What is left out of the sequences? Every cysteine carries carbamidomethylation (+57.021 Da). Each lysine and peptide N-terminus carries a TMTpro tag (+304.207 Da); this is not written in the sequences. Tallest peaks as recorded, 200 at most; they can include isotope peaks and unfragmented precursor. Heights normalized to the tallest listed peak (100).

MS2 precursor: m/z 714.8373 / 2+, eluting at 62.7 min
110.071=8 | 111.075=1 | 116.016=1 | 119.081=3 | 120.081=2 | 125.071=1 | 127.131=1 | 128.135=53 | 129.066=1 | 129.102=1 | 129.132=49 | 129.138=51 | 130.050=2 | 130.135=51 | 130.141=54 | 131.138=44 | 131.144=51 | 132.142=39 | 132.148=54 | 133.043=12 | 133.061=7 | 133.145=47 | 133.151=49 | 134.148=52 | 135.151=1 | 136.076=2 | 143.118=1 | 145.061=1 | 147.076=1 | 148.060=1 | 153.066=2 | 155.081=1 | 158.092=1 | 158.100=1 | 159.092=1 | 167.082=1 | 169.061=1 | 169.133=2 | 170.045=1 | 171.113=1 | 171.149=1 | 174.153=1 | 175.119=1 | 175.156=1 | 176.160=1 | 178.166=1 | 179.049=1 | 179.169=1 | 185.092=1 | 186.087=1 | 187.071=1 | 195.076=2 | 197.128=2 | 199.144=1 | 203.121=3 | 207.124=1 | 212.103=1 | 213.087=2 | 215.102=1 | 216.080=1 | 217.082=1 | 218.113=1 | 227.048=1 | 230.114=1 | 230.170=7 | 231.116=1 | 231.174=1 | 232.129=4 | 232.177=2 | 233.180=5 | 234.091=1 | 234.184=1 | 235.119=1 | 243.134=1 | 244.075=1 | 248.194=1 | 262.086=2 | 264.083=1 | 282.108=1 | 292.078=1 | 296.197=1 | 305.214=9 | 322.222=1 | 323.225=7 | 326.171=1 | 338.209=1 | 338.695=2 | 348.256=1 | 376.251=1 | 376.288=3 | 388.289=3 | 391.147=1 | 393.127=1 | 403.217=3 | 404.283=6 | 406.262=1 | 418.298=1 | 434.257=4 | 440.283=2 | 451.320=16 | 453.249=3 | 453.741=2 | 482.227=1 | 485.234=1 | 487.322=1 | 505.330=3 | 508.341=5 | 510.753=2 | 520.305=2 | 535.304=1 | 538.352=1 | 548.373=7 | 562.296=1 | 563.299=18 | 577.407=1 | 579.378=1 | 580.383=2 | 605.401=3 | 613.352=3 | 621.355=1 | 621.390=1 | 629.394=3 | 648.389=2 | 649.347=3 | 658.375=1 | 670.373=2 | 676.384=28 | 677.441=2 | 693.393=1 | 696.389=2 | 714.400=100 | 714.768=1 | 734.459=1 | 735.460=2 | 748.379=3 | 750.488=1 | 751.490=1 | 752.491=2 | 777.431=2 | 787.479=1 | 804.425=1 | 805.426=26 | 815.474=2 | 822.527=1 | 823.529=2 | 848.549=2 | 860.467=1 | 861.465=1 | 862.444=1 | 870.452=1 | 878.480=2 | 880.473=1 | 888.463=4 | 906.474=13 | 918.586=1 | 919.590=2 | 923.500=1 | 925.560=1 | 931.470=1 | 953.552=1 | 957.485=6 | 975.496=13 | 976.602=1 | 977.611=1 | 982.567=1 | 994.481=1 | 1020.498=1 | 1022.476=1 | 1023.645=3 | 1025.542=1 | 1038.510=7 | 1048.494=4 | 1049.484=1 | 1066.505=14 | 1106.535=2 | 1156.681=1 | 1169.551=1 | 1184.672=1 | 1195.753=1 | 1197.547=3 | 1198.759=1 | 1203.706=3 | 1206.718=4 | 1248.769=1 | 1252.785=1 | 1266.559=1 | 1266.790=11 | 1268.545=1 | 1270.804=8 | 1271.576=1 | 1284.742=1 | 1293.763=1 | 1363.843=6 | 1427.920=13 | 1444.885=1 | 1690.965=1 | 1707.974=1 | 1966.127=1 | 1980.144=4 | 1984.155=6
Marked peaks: 132.148 reporter ion, 130.141 reporter ion, 128.135 reporter ion, 134.148 reporter ion, 130.135 reporter ion, 129.138 reporter ion, 131.144 reporter ion, 133.151 reporter ion, 129.132 reporter ion, 133.145 reporter ion, 131.138 reporter ion, 132.142 reporter ion, 676.384 b3, 805.426 b4, 563.299 b2, 1066.505 b6, 906.474 b5, 133.043 C(cam) immonium, 305.214 intact tag, 1038.510 a6, 888.463 b5-H2O, 232.129 y2, 1048.494 b6-H2O, 434.257 b1, 1197.547 b7, 777.431 a4, 648.389 a3, 878.480 a5, 658.375 b3-H2O, 1169.551 a7, 215.102 y2-NH3, 535.304 a2, 135.151 reporter ion, 406.262 a1, 391.147 CMV internal, 393.127 TCM internal, 127.131 reporter ion
Matches:
- EELETCMVN: confident, 99%
PTMs: only the fixed ones
Chemical formula: C52[13C]7H98N12[15N]2O22S2
Monoisotopic mass: 1427.6597 Da
Mass error: +0.2 ppm
Intensity explained: 65%
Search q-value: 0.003
Source protein: 4-aminobutyrate aminotransferase, mitochondrial (Abat, P50554)
Location: 192-200
Measured neutral mass: 1427.660 Da
Termini: one end was not made by the enzyme
Residues the ladder does not order: V8-N9

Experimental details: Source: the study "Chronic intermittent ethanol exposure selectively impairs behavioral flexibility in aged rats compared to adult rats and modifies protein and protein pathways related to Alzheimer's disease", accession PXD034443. This sample is of Rattus norvegicus origin. The sample: material: hippocampus; time: aged (70 weeks old at start); tmt mix: ethanol gavage and water gavage rats; fraction: 5. Digestion enzyme: trypsin. Instrument of acquisition: Q Exactive HF.